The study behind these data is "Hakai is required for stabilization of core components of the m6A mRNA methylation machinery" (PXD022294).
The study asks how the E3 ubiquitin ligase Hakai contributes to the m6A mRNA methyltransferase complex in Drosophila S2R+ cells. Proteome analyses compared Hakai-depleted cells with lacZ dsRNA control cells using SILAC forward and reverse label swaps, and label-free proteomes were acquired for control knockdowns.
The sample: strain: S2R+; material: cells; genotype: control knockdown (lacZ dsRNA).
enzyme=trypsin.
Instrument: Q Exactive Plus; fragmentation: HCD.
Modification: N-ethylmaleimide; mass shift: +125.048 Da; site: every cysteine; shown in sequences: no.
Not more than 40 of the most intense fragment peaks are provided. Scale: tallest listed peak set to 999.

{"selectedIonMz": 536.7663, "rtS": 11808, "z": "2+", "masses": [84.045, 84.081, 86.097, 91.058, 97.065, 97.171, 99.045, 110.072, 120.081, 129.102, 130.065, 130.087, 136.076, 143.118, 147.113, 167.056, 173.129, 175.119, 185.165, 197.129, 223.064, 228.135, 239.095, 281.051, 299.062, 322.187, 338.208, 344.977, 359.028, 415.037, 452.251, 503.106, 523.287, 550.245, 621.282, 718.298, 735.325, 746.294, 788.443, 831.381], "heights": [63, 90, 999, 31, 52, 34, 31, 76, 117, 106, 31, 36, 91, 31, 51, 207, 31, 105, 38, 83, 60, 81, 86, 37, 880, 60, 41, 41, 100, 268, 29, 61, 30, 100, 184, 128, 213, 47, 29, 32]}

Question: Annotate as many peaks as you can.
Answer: 175.119 [y1], 322.187 [y2], 550.245 [y3], 621.282 [y4], 735.325 [y5], 338.208 [b3], 452.251 [b4], 523.287 [b5], 718.298 [y5-NH3], 831.381 [y6-NH3], 84.045 [a1], 197.129 [a2], 228.135 [LN internal], 86.097 [imm(L/I)], 120.081 [imm(F)]

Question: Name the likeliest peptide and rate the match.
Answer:
  [Gln->pyro-Glu]-QLLNACFR (99%)

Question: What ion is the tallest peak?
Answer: m/z 86.097 is assigned as imm(L/I), that is, the immonium ion of leucine or isoleucine.

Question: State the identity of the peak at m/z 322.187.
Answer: m/z 322.187, ion y2, the last 2 residues (FR), charge 1+.

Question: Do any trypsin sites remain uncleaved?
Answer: Missed sites: 0.

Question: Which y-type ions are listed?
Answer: y1, y2, y3, y4 and y5.